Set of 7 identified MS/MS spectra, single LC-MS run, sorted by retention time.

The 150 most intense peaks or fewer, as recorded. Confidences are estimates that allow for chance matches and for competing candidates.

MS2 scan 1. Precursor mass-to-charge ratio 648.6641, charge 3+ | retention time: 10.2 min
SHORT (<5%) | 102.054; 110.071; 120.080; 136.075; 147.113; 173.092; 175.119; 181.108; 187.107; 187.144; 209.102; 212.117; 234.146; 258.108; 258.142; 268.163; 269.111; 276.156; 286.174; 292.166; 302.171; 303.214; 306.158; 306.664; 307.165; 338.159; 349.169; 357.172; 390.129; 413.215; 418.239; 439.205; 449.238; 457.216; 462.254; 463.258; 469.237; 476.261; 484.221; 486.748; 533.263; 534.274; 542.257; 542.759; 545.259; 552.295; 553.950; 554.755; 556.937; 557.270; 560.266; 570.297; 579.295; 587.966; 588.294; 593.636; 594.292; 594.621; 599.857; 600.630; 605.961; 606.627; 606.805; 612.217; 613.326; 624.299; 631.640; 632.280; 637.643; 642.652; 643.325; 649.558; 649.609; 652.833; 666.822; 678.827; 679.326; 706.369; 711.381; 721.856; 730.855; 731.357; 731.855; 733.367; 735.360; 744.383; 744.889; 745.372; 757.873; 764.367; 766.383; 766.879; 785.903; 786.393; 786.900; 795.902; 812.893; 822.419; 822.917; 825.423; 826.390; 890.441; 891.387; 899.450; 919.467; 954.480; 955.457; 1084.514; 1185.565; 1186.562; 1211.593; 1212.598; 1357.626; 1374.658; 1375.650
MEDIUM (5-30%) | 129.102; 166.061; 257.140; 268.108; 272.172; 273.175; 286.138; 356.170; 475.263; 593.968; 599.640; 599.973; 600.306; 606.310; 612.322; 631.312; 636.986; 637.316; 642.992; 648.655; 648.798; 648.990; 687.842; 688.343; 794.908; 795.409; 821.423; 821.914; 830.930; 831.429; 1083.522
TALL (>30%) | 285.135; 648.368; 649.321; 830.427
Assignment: FHATIYKEENVHGDRK 0.99
Mods: none | Elemental formula: C86H130N26O26 | Bonds covered: 15 of 15
Matched peaks: b2 285.135; y14++ 830.427; y14++ 13C 830.930; y15+++ 13C 599.973; y15+++ 599.640; y13++ 794.908; y13++ 13C 795.409; y5 612.322; b3 356.170; y14++ 13C2 831.429; y11++ 13C 688.343; y4 475.263; a2 257.140; y11++ 687.842; y9 1083.522; y14-NH3++ 821.914; y10++ 606.310; y15+++ 13C2 600.306; p-NH3+++ 642.992; y1-H2O 129.102; y14-H2O++ 821.423; b2 13C 286.138; y12++ 744.383; H immonium 110.071; y2 303.214; p-NH3+++ 13C 643.325; y14-NH3++ 13C 822.419; int(YK) 292.166; y12++ 13C 744.889; y8 954.480; y5++ 306.664; int(ATI-H2O) 268.163; y5 13C 613.326; p-H2O+++ 642.652; y7 825.423; int(HA) 209.102; y10 1211.593; y6 711.381; a2 13C 258.142; y9++ 542.257; y11-NH3++ 679.326; y10 13C 1212.598; b4 457.216; y11 1374.658; y13-NH3++ 786.393; b5 570.297; y11 13C 1375.650; y13-NH3++ 13C 786.900; y1 147.113; b5-H2O 552.295; y9++ 13C 542.759; F immonium 120.080; b12++ 735.360; b3 13C 357.172; Y immonium 136.075; int(ATI) 286.174; y7++ 413.215; b6 733.367; y13-H2O++ 785.903; b3-H2O 338.159; b4-H2O 439.205; b15++ 899.450; int(AT) 173.092; y14-NH3++ 13C2 822.917; y14+++ 553.950; y11-NH3 1357.626; E immonium 102.054; y5++ 13C 307.165; b8-H2O++ 486.748; y11-H2O++ 678.827; y3 418.239; b11++ 666.822; y9-H2O++ 533.263; int(ATIY) 449.238; int(HA-CO) 181.108; b15-H2O++ 890.441

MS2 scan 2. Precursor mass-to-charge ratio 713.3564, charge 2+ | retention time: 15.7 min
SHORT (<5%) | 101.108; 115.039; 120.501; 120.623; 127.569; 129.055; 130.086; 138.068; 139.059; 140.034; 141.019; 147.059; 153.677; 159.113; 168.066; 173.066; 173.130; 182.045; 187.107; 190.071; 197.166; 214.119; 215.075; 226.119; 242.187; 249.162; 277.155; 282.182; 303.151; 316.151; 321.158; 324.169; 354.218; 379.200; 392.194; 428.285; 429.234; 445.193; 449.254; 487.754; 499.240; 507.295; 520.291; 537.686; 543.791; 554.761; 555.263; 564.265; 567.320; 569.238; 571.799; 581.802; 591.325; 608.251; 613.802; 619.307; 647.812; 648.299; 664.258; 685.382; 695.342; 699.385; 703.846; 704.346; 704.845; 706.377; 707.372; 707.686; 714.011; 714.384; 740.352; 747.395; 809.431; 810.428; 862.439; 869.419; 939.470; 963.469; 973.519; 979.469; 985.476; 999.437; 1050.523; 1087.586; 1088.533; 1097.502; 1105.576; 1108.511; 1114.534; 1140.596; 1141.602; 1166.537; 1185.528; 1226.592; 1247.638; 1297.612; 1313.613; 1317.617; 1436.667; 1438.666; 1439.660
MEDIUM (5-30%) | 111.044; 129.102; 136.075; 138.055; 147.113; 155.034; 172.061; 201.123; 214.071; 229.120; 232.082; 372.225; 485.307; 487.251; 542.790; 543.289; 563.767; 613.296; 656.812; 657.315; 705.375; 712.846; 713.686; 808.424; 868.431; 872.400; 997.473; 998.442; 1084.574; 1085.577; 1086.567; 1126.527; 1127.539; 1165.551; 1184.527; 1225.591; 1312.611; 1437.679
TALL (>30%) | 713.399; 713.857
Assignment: ISVEEYNAAC[+71.0371]KK 0.90
Matched peaks: y1-H2O 129.102; y9 1126.527; y10++ 613.296; y11++ 656.812; y7 868.431; y8 997.473; b2 201.123; y6 705.375; Y immonium 136.075; y9++ 563.767; y11++ 13C 657.315; y9 13C 1127.539; y1 147.113; y10 1225.591; y11 1312.611; p-H2O++ 704.346; b3-H2O 282.182; y3 449.254; y10++ 13C 613.802; y9-H2O++ 554.761; p-H2O++ 13C 704.845; y1-NH3 130.086; a2 173.130; y11-H2O++ 647.812; y10 13C 1226.592; y4 520.291; y9++ 13C 564.265; y6 13C 706.377; y11 13C 1313.613; y9-H2O++ 13C 555.263; y5 591.325; b4 429.234; K immonium 101.108; int(SVEE) 445.193; y8-H2O 979.469; y9-H2O 1108.511; y8++ 499.240; y11-NH3++ 648.299; int(SVE) 316.151
Probable second peptide in the scan: GTRVDGIYTSDPEKDANATK, charge 3, m/z 713.35; its peaks: y6 619.307; y7 747.395; b8 862.439; b10 1050.523; b11 1165.551; y13 1439.660

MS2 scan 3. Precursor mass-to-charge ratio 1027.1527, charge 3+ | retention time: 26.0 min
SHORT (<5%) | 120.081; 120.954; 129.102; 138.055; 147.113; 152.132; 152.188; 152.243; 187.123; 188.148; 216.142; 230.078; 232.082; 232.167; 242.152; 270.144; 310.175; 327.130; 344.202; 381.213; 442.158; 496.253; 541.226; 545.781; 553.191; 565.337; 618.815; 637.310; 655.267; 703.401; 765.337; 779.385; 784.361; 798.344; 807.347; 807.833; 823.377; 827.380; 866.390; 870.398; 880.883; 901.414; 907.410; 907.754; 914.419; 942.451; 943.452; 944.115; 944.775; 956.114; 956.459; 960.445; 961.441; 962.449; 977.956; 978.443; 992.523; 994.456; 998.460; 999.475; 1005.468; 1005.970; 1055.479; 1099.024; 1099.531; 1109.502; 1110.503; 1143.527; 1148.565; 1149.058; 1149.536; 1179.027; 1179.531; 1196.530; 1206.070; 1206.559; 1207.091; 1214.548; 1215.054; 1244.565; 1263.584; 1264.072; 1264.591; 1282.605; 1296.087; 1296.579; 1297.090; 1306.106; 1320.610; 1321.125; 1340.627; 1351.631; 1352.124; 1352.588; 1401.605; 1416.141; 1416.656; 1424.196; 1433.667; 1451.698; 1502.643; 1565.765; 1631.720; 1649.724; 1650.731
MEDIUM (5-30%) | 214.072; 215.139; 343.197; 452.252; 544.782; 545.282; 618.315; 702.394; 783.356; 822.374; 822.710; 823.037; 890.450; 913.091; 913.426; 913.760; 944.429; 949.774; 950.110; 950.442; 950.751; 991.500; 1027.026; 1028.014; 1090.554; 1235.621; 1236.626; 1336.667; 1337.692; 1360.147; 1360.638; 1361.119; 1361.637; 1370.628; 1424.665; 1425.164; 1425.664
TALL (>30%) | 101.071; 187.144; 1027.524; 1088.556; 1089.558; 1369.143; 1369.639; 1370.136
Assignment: TIQPNDDVNKSQSSNDTFPTGMHIAAYK 0.99
Mods: none | Elemental formula: C131H203N37O47S | Bonds covered: 22 of 27
Matched peaks: y25++ 13C 1369.639; y25++ 1369.143; y10 1088.556; y25++ 13C2 1370.136; a2 187.144; Q immonium 101.071; y10 13C 1089.558; b2 215.139; b3 343.197; y25-NH3++ 1360.638; y10++ 544.782; y25++ 13C3 1370.628; y4 452.252; y11 1235.621; y26-NH3++ 13C 1425.164; y10++ 13C 545.282; y25+++ 13C 913.426; y12 1336.667; y26-NH3++ 1424.665; y10 13C2 1090.554; y25-H2O++ 1360.147; y26-NH3++ 13C2 1425.664; y8 890.450; y11 13C 1236.626; y25+++ 913.091; y25+++ 13C2 913.760; y11++ 618.315; y9 991.500; y6 702.394; int(PNDD) 442.158; y3 381.213; y22++ 1206.070; y1-H2O 129.102; y21++ 1148.565; int(PNDDV) 541.226; a2 13C 188.148; y2 310.175; y1 147.113; int(PTGMHI) 637.310; y21++ 13C 1149.058; y20++ 13C 1099.531; y11++ 13C 618.815; y24++ 1320.610; int(IQ) 242.152; b3 13C 344.202; y10++ 13C2 545.781; int(PNDDVN) 655.267; y5 565.337; b8-NH3 866.390; int(PND) 327.130; y13 1451.698; y18++ 977.956; y14 1565.765; y20++ 1099.024; b2 13C 216.142; y6 13C 703.401; y23++ 1263.584; b12 1340.627; F immonium 120.081; y9++ 496.253; y16++ 870.398; y13-H2O 1433.667; int(ND) 230.078; b24-NH3++ 1306.106

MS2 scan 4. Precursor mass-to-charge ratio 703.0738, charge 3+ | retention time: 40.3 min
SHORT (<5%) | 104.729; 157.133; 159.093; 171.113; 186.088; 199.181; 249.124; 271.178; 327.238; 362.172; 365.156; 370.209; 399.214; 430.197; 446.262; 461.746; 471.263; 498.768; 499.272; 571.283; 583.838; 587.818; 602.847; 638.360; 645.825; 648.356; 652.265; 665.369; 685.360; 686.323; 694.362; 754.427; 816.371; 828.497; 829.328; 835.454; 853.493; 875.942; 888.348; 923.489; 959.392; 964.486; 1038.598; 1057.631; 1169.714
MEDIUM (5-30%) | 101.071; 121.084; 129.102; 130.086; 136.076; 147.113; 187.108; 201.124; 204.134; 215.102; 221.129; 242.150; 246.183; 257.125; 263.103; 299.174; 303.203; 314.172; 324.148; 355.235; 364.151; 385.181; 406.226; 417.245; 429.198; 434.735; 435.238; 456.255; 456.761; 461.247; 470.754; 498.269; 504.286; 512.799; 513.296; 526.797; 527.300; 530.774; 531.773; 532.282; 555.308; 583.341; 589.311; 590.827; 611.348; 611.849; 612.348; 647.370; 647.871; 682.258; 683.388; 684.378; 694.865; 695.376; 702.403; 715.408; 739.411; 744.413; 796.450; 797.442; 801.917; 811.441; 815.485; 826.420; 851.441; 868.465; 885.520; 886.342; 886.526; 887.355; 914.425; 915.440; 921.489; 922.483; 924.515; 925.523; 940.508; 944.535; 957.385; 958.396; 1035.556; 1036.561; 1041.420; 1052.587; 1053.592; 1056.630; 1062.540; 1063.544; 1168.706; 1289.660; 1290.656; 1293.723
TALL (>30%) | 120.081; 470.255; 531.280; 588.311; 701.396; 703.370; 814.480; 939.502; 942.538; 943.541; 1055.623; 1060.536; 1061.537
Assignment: QKGGAIGAAGGAILGAIIGNNVGK 0.99
Mods: none | Elemental formula: C91H159N29O28 | Bonds covered: 16 of 23
Matched peaks: y10 942.538; y6 588.311; y7 701.396; b12 939.502; b2-H2O++ 120.081; y10 13C 943.541; y11 1055.623; b12++ 470.255; y8 814.480; b13 1052.587; b11++ 434.735; b12 13C 940.508; y7 13C 702.403; y9 885.520; b12-NH3 922.483; y1-H2O 129.102; y11 13C 1056.630; y6 13C 589.311; y2 204.134; b13++ 526.797; b13 13C 1053.592; int(GAI) 242.150; b7 612.348; b13-NH3 1035.556; b15++ 611.849; b8 683.388; b16++ 647.370; y2-NH3 187.108; b12++ 13C 470.754; int(GNNV) 385.181; y1 147.113; b14++ 583.341; y9 13C 886.526; y8 13C 815.485; b11 868.465; b12-H2O 921.489; b11++ 13C 435.238; b16 1293.723; int(GAIL) 355.235; y12 1168.706; y4 417.245; b10 811.441; a1 101.071; int(GAAG) 257.125; b11-NH3 851.441; b13-NH3 13C 1036.561; y1-NH3 130.086; y3 303.203; int(GGAI) 299.174; b10++ 406.226; b13++ 13C 527.300; b12-H2O++ 461.247; b16++ 13C 647.871; int(GGA) 186.088; y6-NH3 571.283; int(IG) 171.113; b12-H2O++ 13C 461.746; b14++ 13C 583.838; b9 754.427; b12-NH3 13C 923.489; y12 13C 1169.714; y11 13C2 1057.631; b15-H2O++ 602.847; b16-H2O++ 638.360; b8-H2O 665.369; y11-NH3 1038.598

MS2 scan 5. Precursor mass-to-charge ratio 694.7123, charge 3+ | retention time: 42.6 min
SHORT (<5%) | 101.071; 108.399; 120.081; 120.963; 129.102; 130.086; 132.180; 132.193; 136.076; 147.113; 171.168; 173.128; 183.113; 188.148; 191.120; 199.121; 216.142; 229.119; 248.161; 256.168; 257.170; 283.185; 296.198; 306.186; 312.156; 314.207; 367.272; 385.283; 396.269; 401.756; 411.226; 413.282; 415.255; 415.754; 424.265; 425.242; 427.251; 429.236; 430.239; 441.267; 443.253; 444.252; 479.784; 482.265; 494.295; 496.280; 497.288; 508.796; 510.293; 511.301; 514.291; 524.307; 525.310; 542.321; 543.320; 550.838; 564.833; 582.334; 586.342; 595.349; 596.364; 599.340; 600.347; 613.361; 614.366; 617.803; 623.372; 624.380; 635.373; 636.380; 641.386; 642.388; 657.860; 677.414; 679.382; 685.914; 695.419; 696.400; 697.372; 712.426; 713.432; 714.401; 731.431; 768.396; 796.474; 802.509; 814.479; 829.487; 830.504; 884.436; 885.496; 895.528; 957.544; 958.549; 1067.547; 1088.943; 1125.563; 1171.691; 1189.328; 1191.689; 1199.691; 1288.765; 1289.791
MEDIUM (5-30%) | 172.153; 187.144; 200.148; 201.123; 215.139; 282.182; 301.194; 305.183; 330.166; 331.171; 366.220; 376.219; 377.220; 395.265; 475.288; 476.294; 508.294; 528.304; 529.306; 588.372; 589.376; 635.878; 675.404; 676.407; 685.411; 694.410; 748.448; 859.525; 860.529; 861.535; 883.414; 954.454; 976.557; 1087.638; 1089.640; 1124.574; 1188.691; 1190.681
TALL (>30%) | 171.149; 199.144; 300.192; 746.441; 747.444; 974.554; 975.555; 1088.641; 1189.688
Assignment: HRPIGLGVQGLADAFIMMR 0.90
Mods: none | Elemental formula: C92H152N28O23S2 | Bonds covered: 7 of 18
Matched peaks: y8 954.454; b10++ 508.294; y10 1124.574; y7 883.414; b7++ 366.220; y6 768.396; b8 830.504; b9++ 479.784; b7 731.431; b12++ 600.347; b11++ 564.833; a8 802.509; F immonium 120.081; b7-H2O 713.432; b13++ 657.860; b8++ 415.754; b10++ 13C 508.796; b12 1199.691; Q immonium 101.071; b7-NH3 714.401; y9 1067.547; y11-H2O++ 617.803
Probable second peptide in the scan: VVTLDLASLVAGTK, charge 2, m/z 693.92; its peaks: y1 147.113; b2 199.144; y2 248.161; b3 300.192; y3 305.183; y4 376.219; y5 475.288; b5 528.304; y6 588.372; b6 641.386; y7 675.404; b7 712.426; y8 746.441; y9 859.525; y10 974.554; y11 1087.638; y12 1188.691

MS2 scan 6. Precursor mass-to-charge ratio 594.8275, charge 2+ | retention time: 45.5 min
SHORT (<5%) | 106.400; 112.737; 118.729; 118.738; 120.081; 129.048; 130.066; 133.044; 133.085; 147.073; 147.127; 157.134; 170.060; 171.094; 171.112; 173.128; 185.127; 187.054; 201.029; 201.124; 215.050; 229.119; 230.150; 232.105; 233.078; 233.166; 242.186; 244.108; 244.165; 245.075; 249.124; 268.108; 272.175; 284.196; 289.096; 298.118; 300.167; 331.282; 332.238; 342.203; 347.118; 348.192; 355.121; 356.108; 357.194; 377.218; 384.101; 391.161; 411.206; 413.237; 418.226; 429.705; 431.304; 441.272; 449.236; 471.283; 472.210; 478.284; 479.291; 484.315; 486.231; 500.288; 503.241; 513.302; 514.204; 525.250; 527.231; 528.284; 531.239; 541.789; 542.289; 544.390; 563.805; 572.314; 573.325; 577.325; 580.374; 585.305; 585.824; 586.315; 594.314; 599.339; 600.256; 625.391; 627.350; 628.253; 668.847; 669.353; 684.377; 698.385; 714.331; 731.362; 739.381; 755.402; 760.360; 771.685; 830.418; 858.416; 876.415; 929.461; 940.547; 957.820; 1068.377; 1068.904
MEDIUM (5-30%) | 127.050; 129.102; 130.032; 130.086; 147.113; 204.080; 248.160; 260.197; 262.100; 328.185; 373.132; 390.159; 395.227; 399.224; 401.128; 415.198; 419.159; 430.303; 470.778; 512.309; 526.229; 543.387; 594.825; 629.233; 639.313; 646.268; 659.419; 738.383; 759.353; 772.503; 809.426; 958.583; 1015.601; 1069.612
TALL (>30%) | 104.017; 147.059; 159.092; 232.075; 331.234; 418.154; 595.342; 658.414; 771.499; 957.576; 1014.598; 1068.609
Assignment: C[+71.0371]GWLDLVALK 0.90
Matched peaks: y7 771.499; y6 658.414; b3 418.154; b2 232.075; y3 331.234; a1 147.059; y8 957.576; W immonium 159.092; y9 1014.598; y1 147.113; y5 543.387; y7 13C 772.503; a2 204.080; a3 390.159; y4 430.303; y2 260.197; int(DLVA) 399.224; y1-H2O 129.102; y8 13C 958.583; y1-NH3 130.086; y6 13C 659.419; y9 13C 1015.601; y8-NH3++ 470.778; int(DLV) 328.185; b3 13C 419.159; b5 646.268; p++ 594.825; b6 759.353; int(WLD) 415.198; int(LDL) 342.203; int(LDLV) 441.272; b4 531.239; int(LD-CO) 201.124; b8 929.461; y3 13C 332.238; b7 858.416; int(GW) 244.108; int(LD) 229.119; y5 13C 544.390; int(LVA) 284.196; b5-H2O 628.253; a7 830.418; int(WLDL) 528.284; int(VA) 171.112; y4 13C 431.304; b2 13C 233.078; y8-NH3 940.547; b6 13C 760.360; a4 503.241; int(AL-CO) 157.134; y8-NH3++ 13C 471.283; a3 13C 391.161; y8++ 479.291; int(AL) 185.127; y2-H2O 242.186; p-H2O++ 585.824; int(GWL) 357.194

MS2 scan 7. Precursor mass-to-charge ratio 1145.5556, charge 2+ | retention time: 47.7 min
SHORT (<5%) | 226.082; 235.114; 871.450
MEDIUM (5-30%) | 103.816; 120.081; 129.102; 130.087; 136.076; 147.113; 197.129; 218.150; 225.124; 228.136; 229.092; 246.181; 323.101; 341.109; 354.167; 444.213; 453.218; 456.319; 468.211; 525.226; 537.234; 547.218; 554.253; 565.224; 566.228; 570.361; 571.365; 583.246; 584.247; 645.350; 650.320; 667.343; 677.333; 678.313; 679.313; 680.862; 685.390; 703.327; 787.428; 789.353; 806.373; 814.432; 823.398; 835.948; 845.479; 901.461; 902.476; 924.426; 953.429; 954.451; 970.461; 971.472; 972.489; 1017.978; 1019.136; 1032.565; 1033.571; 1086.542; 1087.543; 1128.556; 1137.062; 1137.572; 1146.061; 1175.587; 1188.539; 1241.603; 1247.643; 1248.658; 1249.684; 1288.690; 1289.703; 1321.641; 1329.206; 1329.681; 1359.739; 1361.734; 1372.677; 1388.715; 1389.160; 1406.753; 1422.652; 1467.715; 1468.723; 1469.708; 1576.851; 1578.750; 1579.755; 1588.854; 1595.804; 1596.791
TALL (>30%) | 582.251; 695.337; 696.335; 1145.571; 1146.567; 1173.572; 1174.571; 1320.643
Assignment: [Gln->pyro-Glu]-QLENNLQFFSNASEDNPLVK 0.99
Mods: cyclisation to pyroglutamate on the N-terminus | Elemental formula: C101H152N26O35 | Bonds covered: 17 of 19
Matched peaks: b6 695.337; b5 582.251; y11 1173.572; y12 1320.643; b6 13C 696.335; y11 13C 1174.571; y13 13C 1468.723; b8 970.461; y4 456.319; y13 1467.715; y12 13C 1321.641; b5-NH3 565.224; y8 901.461; y9 972.489; y10 1086.542; b8 13C 971.472; b6-NH3 678.313; b7-NH3 806.373; y5 570.361; F immonium 120.081; y1 147.113; y7 814.432; y1-H2O 129.102; y10 13C 1087.543; y14-NH3 1578.750; b7 823.398; y6 685.390; y2 246.181; b3 354.167; y5 13C 571.365; b6-H2O 677.333; a2 197.129; b6-NH3 13C 679.313; y14-NH3 13C 1579.755; b2 225.124; y1-NH3 130.087; b8-NH3 953.429; int(NN) 229.092; a6 667.343; b4 468.211; b5-NH3 13C 566.228; int(NL) 228.136

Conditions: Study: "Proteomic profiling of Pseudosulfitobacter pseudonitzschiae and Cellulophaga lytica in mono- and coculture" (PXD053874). Species in the dataset: Cellulophaga lytica and Pseudosulfitobacter pseudonitzschiae. Recorded for this sample: material: cells from agar colonies; medium: RMAR agar (1.2% agar). Enzyme: trypsin. The mass spectrometer used was Orbitrap Exploris 480, with HCD as the fragmentation method.